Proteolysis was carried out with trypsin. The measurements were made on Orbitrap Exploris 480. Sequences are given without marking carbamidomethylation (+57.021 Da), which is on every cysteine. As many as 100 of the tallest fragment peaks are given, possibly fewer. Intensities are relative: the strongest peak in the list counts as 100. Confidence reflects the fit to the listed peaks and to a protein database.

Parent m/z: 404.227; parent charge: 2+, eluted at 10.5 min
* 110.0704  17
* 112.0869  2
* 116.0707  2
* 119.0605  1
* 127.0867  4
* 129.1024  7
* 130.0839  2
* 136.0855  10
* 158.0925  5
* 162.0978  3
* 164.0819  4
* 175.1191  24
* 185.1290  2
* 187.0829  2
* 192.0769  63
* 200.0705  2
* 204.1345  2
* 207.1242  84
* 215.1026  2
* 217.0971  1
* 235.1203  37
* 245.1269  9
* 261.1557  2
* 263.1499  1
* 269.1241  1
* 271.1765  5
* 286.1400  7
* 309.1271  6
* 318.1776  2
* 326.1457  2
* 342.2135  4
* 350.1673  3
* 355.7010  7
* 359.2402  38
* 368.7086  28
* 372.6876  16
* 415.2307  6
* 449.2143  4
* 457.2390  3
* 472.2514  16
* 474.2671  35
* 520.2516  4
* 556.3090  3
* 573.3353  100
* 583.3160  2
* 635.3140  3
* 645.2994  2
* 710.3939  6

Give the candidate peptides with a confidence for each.
1) [Delta:H(2)C(2)]-AHVDALR (confidence 0.90)

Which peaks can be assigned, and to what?
110.0704	imm. H
112.0869	imm. R-NH3
158.0925	y1-NH3
175.1191	y1
185.1290	int(AL)
207.1242	a2
215.1026	int(VD)
235.1203	b2
271.1765	y2-NH3
286.1400	int(VDA)
342.2135	y3-NH3
355.7010	y6^2
359.2402	y3
449.2143	b4
457.2390	y4-NH3
474.2671	y4
520.2516	b5
556.3090	y5-NH3
573.3353	y5
710.3939	y6

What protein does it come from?
Apolipoprotein A-I (APOA1, P02647), residues 178 to 184.

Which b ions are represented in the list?
b2, b4 and b5.

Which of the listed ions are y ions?
y1, y3, y4, y5 and y6.

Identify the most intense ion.
The signal at m/z 573.3353 is annotated y5: the last 5 residues (VDALR), charge 1+.